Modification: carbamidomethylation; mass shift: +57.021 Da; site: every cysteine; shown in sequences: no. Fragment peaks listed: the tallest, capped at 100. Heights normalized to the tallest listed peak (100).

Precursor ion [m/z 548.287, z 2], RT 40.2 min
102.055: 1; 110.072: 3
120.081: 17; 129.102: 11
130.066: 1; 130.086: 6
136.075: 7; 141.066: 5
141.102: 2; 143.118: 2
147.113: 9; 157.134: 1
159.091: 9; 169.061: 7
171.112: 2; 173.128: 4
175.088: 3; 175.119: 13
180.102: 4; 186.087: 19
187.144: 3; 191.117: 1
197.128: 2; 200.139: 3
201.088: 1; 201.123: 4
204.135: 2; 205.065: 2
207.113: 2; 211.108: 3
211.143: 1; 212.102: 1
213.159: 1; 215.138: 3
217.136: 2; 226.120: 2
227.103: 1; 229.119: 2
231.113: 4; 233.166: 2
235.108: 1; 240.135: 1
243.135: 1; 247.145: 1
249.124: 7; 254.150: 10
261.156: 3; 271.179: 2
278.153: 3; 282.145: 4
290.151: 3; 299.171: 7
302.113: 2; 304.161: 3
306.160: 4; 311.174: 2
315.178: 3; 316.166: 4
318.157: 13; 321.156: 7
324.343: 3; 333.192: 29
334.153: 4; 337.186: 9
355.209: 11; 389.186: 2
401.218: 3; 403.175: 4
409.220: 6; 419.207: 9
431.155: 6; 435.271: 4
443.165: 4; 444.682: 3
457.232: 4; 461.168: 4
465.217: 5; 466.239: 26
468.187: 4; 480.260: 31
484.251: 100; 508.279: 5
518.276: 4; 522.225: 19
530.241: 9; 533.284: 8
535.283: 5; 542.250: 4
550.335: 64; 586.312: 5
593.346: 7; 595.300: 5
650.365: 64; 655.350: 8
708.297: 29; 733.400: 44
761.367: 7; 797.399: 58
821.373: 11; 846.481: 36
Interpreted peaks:
  650.365 y5
  797.399 y6
  733.400 y6-CH4SO
  846.481 y7-CH4SO
  480.260 y3
  333.192 y2
  186.087 b2
  120.081 imm. F
  129.102 y1-H2O
  159.091 imm. W
  147.113 y1
  593.346 y4
  299.171 b3
  169.061 b2-NH3
  130.086 y1-NH3
  465.217 M[+15.9949]GLF internal
  282.145 b3-NH3
  316.166 y2-NH3
  271.179 a3
ID: ANLM[+15.9949]GLFWK
Confidence: very high, 99%
Modified residues: oxidation on M4 | Cleavages seen: 7 of 8 | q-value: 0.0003 | Protein match: NADH-cytochrome b5 reductase (PPAR00522_LOCUS2090, A0A7S0ULK4) | Location: 219-227 | Neutral mass: 1094.559 Da | Residues the ladder does not order: A1-N2

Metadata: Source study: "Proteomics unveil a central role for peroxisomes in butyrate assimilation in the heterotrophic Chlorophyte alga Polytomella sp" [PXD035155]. Species sampled: Polytomella sp. SAG 198.80. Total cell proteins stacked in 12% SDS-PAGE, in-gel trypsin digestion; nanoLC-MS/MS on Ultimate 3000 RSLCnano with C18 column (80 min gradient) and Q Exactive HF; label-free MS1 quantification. Recorded for this sample: strain: SAG 198.80; material: cells; medium: HBP medium with butyrate (1 gC/L); time: exponential growth phase. Proteolytic enzyme: trypsin. Instrument: Q Exactive HF.